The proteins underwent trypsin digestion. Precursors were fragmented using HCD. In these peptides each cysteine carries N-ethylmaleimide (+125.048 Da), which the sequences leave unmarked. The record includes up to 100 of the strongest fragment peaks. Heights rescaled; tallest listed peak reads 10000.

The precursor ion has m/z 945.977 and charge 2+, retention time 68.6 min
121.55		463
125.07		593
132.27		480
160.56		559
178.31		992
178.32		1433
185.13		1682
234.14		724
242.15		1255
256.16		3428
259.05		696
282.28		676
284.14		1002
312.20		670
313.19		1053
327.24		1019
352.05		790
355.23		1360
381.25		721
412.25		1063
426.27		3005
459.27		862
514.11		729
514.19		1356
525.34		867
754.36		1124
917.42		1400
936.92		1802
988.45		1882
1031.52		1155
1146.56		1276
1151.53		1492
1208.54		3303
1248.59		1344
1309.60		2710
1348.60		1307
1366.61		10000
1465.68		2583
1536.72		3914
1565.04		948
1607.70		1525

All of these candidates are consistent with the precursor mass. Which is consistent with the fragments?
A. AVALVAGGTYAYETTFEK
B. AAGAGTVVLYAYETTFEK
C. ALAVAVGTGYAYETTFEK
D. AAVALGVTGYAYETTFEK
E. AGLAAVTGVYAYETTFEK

Candidate C: ALAVAVGTGYAYETTFEK.

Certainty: very strong
Peak labels:
ion	m/z
y12	1366.61
y14	1536.72
b3	256.16
y10	1208.54
b5	426.27
y11	1309.60
y13	1465.68
y8	988.45
b2	185.13
y9	1151.53
y7	917.42
b4	355.23
y12-H2O	1348.60
int. AVA	242.15
y6	754.36
a4	327.24
b6	525.34